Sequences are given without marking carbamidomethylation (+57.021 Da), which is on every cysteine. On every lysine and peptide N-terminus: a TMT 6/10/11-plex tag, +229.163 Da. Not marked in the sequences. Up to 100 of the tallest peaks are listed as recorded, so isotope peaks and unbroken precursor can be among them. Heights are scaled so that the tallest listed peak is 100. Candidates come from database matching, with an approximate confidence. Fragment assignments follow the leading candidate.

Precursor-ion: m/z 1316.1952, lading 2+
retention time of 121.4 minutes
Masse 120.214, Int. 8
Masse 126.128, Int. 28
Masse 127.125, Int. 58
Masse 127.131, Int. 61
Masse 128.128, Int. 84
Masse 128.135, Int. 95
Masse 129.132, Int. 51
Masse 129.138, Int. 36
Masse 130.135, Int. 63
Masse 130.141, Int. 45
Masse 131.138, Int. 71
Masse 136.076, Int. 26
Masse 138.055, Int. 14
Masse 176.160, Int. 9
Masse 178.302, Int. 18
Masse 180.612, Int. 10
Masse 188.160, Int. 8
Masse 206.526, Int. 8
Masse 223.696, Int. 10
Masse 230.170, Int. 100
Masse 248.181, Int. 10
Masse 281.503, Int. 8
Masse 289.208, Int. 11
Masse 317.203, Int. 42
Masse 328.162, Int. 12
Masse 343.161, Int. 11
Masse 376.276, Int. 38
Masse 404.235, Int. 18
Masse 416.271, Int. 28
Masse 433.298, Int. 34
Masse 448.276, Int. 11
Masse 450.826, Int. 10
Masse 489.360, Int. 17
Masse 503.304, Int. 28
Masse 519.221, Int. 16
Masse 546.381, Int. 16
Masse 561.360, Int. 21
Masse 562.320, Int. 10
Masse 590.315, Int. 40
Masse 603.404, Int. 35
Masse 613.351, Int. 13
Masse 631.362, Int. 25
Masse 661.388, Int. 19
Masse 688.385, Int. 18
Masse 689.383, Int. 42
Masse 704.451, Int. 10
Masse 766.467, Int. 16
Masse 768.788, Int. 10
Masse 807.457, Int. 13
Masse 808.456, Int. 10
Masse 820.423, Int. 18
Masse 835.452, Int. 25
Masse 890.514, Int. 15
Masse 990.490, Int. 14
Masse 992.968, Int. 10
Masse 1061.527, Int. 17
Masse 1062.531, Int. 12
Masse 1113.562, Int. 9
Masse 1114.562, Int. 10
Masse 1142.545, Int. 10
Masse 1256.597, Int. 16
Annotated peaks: 230.170 cleaved tag, 128.135 tag reporter, 128.128 tag reporter, 131.138 tag reporter, 130.135 tag reporter, 127.131 tag reporter, 127.125 tag reporter, 129.132 tag reporter, 130.141 tag reporter, 317.203 b1, 376.276 y1, 129.138 tag reporter, 603.404 y4, 433.298 y2, 416.271 b2, 503.304 b3, 126.128 tag reporter, 835.452 b6, 631.362 b4, 688.385 b5, 546.381 y3, 1256.597 b9, 890.514 y7, 807.457 a6, 613.351 b4-H2O, 289.208 a1, 1114.562 a8, 1142.545 b8, 704.451 y5, 808.456 a6 isotope
Sequence: SVSQGFCFNILCVGETGLGK, near certain
Mods: only the fixed ones | Elemental formula: C110[13C]8H189N27[15N]2O34S2 | Calculated monoisotopic mass: 2630.3602 Da | Share of listed intensity explained: 70% | Cleavages seen: 14 of 19 | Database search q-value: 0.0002 | Protein: Septin-6 (Septin6, Q9R1T4) | Taxon: Mus musculus | Precursor neutral mass: 2630.376 Da | Order not fixed by the main ion series: C7-F8, I10-V13, G14-E15

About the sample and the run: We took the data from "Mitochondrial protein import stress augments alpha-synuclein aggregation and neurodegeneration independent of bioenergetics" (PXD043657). The sample is from Mus musculus. Experimental condition: material: spinal cord, Triton X-100 insoluble fraction; extract: 0.5% Triton X-100 insoluble fraction. The protease used was trypsin. Instrument for these spectra: Orbitrap Fusion Lumos.